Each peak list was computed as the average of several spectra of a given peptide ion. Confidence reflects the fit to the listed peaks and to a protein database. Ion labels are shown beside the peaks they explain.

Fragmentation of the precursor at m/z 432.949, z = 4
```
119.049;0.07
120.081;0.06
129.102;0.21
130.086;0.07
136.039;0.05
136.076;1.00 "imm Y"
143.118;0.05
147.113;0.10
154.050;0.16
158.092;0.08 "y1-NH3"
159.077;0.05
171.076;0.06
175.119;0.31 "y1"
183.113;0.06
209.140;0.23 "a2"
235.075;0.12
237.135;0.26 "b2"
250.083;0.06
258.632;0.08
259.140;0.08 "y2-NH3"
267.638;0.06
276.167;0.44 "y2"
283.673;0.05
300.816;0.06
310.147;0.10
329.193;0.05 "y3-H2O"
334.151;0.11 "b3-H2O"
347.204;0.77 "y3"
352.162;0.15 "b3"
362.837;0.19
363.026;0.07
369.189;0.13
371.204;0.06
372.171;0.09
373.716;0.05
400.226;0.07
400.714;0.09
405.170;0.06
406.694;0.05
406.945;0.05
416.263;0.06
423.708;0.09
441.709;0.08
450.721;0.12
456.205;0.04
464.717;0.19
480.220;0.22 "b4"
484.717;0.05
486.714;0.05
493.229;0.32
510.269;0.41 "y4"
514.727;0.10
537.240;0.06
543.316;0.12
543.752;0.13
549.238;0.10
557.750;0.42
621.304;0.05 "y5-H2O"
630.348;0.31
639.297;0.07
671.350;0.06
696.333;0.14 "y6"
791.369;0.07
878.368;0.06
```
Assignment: HVDQVM[+57.0215]EHGEYATR (70%); HVDQVMEH[+57.0215]GEYATR (25%); HVDQVME[+57.0215]HGEYATR (5%)
The peaks do not settle the modification site.
Protein: Transcription-repair-coupling factor (mfd, P30958) | Residues: 152-165

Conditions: This sample is of Escherichia coli origin. Acquired with HCD fragmentation.